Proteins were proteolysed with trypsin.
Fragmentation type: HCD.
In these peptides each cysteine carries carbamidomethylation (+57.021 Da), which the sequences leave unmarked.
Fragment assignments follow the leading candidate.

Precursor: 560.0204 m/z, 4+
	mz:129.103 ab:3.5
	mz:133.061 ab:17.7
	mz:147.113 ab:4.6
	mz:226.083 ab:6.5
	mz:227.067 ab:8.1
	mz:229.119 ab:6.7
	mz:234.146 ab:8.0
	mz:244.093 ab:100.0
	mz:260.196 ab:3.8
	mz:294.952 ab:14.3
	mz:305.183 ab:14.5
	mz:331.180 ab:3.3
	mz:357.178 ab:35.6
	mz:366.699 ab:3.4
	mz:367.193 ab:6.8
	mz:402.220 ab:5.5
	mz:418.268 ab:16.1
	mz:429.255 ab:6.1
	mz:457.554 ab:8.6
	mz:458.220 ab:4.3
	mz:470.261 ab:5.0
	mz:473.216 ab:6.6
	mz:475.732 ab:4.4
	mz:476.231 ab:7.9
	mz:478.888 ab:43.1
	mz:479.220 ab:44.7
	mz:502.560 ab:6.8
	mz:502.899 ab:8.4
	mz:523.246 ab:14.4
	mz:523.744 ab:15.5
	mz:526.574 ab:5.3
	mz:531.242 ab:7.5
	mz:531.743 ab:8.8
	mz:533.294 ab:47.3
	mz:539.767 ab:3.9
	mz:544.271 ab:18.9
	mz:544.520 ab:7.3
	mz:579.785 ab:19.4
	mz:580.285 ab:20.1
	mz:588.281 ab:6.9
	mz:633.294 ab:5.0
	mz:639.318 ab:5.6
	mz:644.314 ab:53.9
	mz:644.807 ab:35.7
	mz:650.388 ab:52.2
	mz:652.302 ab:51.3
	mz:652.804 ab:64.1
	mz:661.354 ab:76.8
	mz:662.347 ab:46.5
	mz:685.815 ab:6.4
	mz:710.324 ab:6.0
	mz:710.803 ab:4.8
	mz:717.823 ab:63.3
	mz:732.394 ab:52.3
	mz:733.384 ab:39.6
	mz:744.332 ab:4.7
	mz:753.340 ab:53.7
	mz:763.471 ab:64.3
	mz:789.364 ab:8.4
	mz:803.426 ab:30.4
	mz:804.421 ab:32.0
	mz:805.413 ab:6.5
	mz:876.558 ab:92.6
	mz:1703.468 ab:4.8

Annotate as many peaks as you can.
- 147.113: y1
- 234.146: y2
- 305.183: y3
- 418.268: y4
- 533.294: y5
- 661.354: y6
- 331.180: y6++
- 732.394: y7
- 366.699: y7++
- 803.426: y8
- 402.220: y8++
- 475.732: y9++
- 639.318: b5
- 523.246: b8++
- 579.785: b9++
- 644.314: b10++
- 717.823: b11++
- 478.888: b11+++
- 753.340: b12++
- 502.560: b12+++
- 129.103: y1-H2O
- 531.242: y10-H2O++
- 531.743: y10-NH3++
- 588.281: y11-NH3++
- 744.332: b12-H2O++
- 357.178: int. QDL
- 479.220: b11+++ 13C
- 502.899: b12+++ 13C
- 523.744: b8++ 13C
- 580.285: b9++ 13C

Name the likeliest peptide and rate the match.
1) KHELMQYDLEM(ox)AAQDLASK, probability 0.98

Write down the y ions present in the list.
y1, y2, y3, y4, y5, y6, y7, y8 and y9.